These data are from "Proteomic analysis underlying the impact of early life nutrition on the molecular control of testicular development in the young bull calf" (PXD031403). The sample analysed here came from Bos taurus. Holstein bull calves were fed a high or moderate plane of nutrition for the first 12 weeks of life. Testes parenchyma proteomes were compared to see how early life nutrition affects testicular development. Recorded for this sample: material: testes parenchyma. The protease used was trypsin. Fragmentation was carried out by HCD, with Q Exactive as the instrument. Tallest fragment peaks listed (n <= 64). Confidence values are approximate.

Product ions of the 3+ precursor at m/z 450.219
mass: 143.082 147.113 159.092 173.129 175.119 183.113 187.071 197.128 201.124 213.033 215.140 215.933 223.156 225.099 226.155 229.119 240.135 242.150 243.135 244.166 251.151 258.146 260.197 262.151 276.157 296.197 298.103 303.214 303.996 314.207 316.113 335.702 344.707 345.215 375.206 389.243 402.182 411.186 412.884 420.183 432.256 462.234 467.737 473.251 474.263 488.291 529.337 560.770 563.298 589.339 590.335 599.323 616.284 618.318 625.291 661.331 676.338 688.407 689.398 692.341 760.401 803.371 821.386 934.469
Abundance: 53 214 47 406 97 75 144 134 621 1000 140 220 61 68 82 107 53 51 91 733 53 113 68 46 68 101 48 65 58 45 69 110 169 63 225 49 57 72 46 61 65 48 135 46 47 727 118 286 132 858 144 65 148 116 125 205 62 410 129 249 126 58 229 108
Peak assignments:
* 147.113 = y1+ +K
* 303.214 = y2+ +R
* 432.256 = y3+ +E
* 563.298 = y4+ +M
* 692.341 = y5+ +E
* 821.386 = y6+ +E
* 934.469 = y7+ +L
* 467.737 = y7++
* 560.770 = y9++ +GE
* 625.291 = y10++ +E
* 229.119 = b2+ +VE
* 803.371 = y6-H2O+
* 616.284 = y10-H2O++
* 201.124 = a2+
* 258.146 = a3+
* 298.103 = internal-EGE-H2O
* 316.113 = internal-EGE
Proposed peptides:
* VEGELEEMERK (prob. 0.99)
Mods: none | Formula: C55H93N15O22S | Calculated monoisotopic mass: 1347.6340 Da | Matched intensity: 26% | From protein: Myosin-10 (MYH10, Q27991) | Organism: Bos taurus | Order not fixed by the main ion series: G3-E4